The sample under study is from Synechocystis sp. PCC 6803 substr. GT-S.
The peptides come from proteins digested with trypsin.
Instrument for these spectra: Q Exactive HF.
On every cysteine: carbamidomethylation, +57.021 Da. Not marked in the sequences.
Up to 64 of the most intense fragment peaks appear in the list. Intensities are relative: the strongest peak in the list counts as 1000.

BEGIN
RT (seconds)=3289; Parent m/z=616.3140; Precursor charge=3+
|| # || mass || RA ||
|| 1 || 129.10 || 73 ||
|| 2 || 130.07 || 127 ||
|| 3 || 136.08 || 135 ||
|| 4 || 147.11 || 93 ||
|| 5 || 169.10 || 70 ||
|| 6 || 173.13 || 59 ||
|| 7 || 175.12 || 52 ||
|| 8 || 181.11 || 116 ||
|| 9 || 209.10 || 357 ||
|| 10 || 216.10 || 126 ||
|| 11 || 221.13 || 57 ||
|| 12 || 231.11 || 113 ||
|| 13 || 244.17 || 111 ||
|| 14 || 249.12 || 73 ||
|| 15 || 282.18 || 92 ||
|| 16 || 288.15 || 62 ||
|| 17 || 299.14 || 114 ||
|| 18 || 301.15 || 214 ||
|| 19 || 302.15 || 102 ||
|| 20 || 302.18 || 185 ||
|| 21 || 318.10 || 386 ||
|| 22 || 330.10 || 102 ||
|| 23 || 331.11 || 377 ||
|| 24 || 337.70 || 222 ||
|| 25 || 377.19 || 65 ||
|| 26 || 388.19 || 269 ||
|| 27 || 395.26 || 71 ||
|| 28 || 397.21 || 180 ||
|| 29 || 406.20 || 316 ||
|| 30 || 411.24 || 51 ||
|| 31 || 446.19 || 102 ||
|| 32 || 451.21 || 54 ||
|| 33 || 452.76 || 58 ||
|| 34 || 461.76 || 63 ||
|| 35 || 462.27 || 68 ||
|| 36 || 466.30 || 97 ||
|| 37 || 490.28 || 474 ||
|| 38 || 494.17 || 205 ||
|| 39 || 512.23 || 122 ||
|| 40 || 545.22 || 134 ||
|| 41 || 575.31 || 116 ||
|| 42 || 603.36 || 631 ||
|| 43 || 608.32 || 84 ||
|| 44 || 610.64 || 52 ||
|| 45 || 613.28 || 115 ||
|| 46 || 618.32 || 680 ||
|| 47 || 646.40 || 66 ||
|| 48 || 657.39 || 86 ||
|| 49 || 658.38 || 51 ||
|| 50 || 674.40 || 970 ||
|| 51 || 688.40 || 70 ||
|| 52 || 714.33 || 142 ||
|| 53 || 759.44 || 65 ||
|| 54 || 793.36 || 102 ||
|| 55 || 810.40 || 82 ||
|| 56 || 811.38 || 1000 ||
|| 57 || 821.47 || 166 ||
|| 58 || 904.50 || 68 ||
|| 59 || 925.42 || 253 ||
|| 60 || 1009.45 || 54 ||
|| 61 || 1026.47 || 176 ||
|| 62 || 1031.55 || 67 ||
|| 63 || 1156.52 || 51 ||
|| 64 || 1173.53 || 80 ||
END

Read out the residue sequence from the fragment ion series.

Given a precursor m/z of 616.3140 and a charge of 3+, the neutral mass equals 1845.920 Da.

y ladder, read from the C-terminal end, beginning with water plus a proton (19.018):
y1 147.11: +128.09 = K
y3 397.21: +250.10 = a mass that would fit S + Y
y4 512.23: +115.02 = maybe D
y5 613.28: +101.05 = T
y6 714.33: +101.05 = T
y7 811.38: +97.05 = P
y8 925.42: +114.04 = N
y9 1026.47: +101.05 = T
y10 1173.53: +147.06 = F
Beyond the last y ion, up to the whole peptide (MH+): 673.40 = a gap of unknown composition

b-ion ladder, read starting at the N-terminus, from a single proton (1.007):
b2 209.10: +208.09 = a mass that would fit A + H
b4 377.19: +168.09 = a mass that would fit A + P
b5 490.28: +113.09 = L/I
b6 603.36: +113.08 = L/I
b7 674.40: +71.04 = A
b8 821.47: +147.07 = F

Partial sequence: {208.09}{168.09}LLAFTNPTT{115.02}{250.10}K. L = Leu or Ile.

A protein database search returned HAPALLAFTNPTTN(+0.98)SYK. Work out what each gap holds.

HA weighs 208.096, for the gap of 208.09.
PA weighs 168.090, for the gap of 168.09.
N(+0.98) weighs 115.027, for the gap of 115.02.
SY weighs 250.095, for the gap of 250.10.
Peptide mass: 1845.926 Da (calculated).

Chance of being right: 0.99
Ions assigned:
147.11	y1
397.21	y3
512.23	y4
613.28	y5
714.33	y6
811.38	y7
406.20	y7(2+)
925.42	y8
1026.47	y9
1173.53	y10
209.10	b2
377.19	b4
490.28	b5
603.36	b6
302.18	b6(2+)
674.40	b7
337.70	b7(2+)
821.47	b8
411.24	b8(2+)
461.76	b9(2+)
129.10	y1-H2O
1009.45	y9-NH3
1156.52	y10-NH3
288.15	b3-H2O
904.50	b9-H2O
452.76	b9-H2O(2+)
181.11	a2
646.40	a7
610.64	precursor-NH3(3+)
169.10	internal AP
216.10	internal TN
221.13	internal FT-CO
231.11	internal FT-H2O
249.12	internal FT
282.18	internal PAL
395.26	internal PALL
466.30	internal PALLA
136.08	imm(Y)